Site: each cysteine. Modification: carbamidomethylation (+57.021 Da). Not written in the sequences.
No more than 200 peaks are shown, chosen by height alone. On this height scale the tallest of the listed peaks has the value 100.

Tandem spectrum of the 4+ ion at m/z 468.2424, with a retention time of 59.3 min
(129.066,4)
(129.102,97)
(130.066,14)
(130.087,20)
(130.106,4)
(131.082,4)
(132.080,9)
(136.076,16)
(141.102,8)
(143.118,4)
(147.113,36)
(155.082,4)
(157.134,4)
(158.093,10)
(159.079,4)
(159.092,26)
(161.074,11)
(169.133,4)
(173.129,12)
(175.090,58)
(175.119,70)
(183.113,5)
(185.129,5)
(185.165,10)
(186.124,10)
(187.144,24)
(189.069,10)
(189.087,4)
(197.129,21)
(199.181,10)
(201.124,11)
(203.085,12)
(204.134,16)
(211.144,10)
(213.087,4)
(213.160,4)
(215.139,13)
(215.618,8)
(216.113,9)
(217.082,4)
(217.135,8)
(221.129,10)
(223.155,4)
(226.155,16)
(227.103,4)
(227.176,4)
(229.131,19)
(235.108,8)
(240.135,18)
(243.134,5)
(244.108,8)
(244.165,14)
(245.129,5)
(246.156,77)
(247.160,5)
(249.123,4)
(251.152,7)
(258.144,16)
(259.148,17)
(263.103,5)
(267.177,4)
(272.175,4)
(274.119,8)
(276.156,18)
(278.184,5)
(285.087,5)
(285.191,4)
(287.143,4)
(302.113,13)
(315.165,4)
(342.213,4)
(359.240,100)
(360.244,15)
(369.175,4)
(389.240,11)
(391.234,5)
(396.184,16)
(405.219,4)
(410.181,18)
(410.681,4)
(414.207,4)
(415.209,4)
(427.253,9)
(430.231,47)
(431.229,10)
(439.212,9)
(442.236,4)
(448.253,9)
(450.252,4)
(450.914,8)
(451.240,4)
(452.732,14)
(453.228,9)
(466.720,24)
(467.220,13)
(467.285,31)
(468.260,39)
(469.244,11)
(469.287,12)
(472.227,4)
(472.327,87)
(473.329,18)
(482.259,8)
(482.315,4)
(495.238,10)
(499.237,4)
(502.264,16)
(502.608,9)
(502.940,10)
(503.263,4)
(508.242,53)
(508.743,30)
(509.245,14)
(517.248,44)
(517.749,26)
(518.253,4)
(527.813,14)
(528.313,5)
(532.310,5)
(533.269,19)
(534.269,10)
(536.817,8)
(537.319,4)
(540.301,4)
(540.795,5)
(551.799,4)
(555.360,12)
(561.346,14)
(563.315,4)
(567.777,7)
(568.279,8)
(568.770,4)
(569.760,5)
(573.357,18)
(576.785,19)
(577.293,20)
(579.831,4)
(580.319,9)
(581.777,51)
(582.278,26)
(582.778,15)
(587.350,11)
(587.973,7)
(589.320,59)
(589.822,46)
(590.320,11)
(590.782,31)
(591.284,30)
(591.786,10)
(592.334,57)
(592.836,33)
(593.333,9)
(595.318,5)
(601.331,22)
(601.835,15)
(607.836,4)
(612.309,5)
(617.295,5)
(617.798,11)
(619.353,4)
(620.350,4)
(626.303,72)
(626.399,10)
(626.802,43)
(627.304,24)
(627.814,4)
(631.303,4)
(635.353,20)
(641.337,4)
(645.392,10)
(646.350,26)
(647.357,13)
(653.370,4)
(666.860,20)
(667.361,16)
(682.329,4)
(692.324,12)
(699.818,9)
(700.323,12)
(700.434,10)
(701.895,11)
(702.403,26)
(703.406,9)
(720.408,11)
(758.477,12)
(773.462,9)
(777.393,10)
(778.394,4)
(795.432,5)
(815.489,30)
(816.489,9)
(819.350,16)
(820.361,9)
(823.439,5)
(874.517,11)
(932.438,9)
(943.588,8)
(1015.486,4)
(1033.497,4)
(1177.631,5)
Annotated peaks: y1 at 175.119 | y2 at 246.156 | y3 at 359.240 | y4 at 472.327 | y5 at 619.353 | b2 at 189.069 | b4 at 439.212 | b7 at 819.350 | b7++ at 410.181 | b8 at 932.438 | b9 at 1033.497 | b9++ at 517.248 | b10++ at 590.782 | b11++ at 626.303 | b12++ at 699.818 | y1-NH3 at 158.093 | y2-NH3 at 229.131 | y3-NH3 at 342.213 | y5-CH4SO at 555.360 | y6-CH4SO at 626.399 | y7-CH4SO at 773.462 | y8-CH4SO at 874.517 | b9-H2O at 1015.486 | b9-H2O++ at 508.242 | b10-H2O++ at 581.777 | b11-H2O++ at 617.295 | a2 at 161.074 | y2 isotope at 247.160 | y3 isotope at 360.244 | b7++ isotope at 410.681 | y4 isotope at 473.329 | b9-H2O++ isotope at 508.743 | b9-H2O++ 2nd isotope at 509.245 | b9++ isotope at 517.749 | b9++ 2nd isotope at 518.253 | b10-H2O++ isotope at 582.278 | b10-H2O++ 2nd isotope at 582.778 | b10++ isotope at 591.284 | b10++ 2nd isotope at 591.786 | b11++ isotope at 626.802 | b11++ 2nd isotope at 627.304 | b12++ isotope at 700.323
Possible peptides:
1) GMLHQDHITFAM[+15.9949]LLAR [secure]
Calculated monoisotopic mass: 1868.9389 Da
Matched intensity: 36%
Apparently also in the isolation window: AMEEKLEALLEK (3+, m/z 468.59): y1 at 147.113 | b2 at 203.085 | y2 at 276.156 | y3 at 389.240 | y5 at 573.357 | y6 at 702.403 | y7 at 815.489 | y8 at 943.588

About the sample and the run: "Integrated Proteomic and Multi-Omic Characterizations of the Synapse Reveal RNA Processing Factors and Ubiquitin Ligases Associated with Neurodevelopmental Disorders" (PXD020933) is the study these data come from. The study covers Homo sapiens and Mus musculus. PSD fractionation (sucrose/Triton/deoxycholate) or antibody immunoprecipitation from cortex lysate; SDS-PAGE, gel slices trypsin-digested, peptides extracted, stage-tip desalting; nanoLC (EASY-nLC1200) on Q Exactive Plus Orbitrap. Protease used: trypsin. Note that fragmentation was by HCD.